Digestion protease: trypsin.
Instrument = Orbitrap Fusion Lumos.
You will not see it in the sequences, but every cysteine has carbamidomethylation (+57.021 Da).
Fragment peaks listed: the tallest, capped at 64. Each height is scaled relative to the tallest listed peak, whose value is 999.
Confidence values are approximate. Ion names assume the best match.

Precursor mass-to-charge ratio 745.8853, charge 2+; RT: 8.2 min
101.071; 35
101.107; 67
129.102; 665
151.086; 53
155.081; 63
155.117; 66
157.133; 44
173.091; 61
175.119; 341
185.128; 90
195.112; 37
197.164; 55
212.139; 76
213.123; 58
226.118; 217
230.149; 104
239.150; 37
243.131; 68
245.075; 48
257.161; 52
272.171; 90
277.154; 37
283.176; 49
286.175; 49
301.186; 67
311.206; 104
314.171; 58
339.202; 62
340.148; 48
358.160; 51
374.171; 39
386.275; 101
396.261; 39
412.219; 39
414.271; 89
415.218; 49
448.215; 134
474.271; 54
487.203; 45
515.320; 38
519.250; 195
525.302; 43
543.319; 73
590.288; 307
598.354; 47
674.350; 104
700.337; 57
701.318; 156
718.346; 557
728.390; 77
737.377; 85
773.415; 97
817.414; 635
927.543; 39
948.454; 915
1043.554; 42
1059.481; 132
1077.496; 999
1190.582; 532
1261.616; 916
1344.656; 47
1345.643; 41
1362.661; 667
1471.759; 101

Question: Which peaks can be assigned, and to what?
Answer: y1 175.119; y4 448.215; y5 519.250; y6 590.288; y7 718.346; y8 817.414; y9 948.454; y10 1077.496; y11 1190.582; y12 1261.616; y13 1362.661; b2 230.149; b3 301.186; b4 414.271; b6 674.350; b7 773.415; b10 1043.554; y7-H2O 700.337; y7-NH3 701.318; y10-H2O 1059.481; y13-H2O 1344.656; y13-NH3 1345.643; b2-H2O 212.139; b2-NH3 213.123; b3-H2O 283.176; b4-H2O 396.261; b5-H2O 525.302; a1 101.107; a4 386.275; precursor-NH3²⁺ 737.377; TA-H2O internal 155.081; AL-CO internal 157.133; TA internal 173.091; AL internal 185.128; LE internal 243.131; TAL internal 286.175; ALE internal 314.171; LEM internal 374.171; TALE internal 415.218; imm Q 101.071

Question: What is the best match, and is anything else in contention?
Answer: KTALEMVQAAGTDR (confident)

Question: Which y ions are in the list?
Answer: y1, y4, y5, y6, y7, y8, y9, y10, y11, y12 and y13.

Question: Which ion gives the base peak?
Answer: m/z 1077.496 corresponds to y10, i.e. the last 10 residues (EMVQAAGTDR), charge 1+.

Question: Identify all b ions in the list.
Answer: b2, b3, b4, b6, b7 and b10.